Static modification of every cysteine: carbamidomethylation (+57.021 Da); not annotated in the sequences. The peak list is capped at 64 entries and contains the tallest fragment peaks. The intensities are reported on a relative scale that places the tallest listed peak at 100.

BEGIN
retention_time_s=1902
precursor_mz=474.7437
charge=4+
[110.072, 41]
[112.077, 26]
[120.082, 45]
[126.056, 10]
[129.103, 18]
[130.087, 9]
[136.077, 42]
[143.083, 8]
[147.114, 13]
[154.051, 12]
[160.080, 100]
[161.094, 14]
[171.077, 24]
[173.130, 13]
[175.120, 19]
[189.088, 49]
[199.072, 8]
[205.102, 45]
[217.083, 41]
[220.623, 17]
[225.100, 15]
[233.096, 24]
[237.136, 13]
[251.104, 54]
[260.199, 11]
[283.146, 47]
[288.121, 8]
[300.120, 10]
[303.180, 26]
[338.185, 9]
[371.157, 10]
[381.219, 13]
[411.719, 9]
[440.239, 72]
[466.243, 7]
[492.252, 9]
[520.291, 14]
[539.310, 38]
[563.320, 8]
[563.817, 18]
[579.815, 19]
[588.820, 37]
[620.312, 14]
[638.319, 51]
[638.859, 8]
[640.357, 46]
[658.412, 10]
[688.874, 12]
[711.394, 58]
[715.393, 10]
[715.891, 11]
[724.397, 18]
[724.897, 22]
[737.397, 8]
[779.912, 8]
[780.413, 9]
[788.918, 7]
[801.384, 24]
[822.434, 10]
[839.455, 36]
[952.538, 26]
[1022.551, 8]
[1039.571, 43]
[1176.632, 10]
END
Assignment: MTSEATVHSLQATVHQR [99%]
Modifications: none
Molecular formula: C78H130N26O27S
Calculated mass: 1894.9319 Da
Precursor error: +7.2 ppm
Protein match: Vimentin-type intermediate filament-associated coiled-coil protein (VMAC, Q2NL98)
Protein positions: 74-90
Measured neutral mass: 1894.946 Da
Order taken from the database: M1-T2, T6-V7
Interpreted peaks: immonium H (110.072); int TS-CO (161.094); int TS-H2O (171.077); y1 (175.120); int TS (189.088); int SE-H2O (199.072); a2 (205.102); int SE (217.083); y3++ (220.623); int HS (225.100); b2 (233.096); int VH (237.136); int SEA (288.121); y2 (303.180); int TVH (338.185); y7-NH3++ (411.719); y3 (440.239); int HSLQ (466.243); y9++ (520.291); y4 (539.310); y10-H2O++ (579.815); y10++ (588.820); y5 (640.357); y12++ (688.874); y6 (711.394); y13-H2O++ (715.393); y13-H2O++ isotope (715.891); y13++ (724.397); y13++ isotope (724.897); y14-H2O++ (779.912); y14-H2O++ isotope (780.413); y14++ (788.918); y7-NH3 (822.434); y7 (839.455); y8 (952.538); y9-NH3 (1022.551); y9 (1039.571); y10 (1176.632)

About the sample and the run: The sample was prepared from Homo sapiens. The experiment used HCD for fragmentation.